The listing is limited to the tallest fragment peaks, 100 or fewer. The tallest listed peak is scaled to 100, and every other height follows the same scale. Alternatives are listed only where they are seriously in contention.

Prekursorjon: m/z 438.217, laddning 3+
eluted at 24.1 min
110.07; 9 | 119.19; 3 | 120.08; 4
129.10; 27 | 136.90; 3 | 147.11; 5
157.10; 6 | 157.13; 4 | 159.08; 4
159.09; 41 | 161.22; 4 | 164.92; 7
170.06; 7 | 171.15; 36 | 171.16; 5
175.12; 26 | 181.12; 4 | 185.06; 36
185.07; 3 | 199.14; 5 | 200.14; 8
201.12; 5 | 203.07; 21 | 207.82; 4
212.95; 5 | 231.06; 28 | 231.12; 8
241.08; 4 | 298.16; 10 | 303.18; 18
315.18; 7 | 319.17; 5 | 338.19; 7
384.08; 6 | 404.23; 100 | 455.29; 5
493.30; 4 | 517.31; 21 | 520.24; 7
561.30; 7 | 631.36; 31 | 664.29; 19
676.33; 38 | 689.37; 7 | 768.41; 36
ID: N[+0.9840]DWKHNITQR
Match confidence: very high
Monoisotopic mass: 1311.6320 Da
Share of listed intensity explained: 55%
Bonds covered: 7 of 9
Observed mass: 1311.629 Da
Stretches of unproven order: N1-D2, W3-K4
Peak assignments: 110.07: immonium H; 159.09: immonium W; 175.12: y1; 203.07: a2; 231.06: b2; 303.18: y2; 315.18: int(WK); 404.23: y3; 517.31: y4; 631.36: y5; 664.29: b5-H2O; 768.41: y6

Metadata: The sample material stems from Homo sapiens. Proteolytic enzyme: trypsin. The fragmentation method was HCD.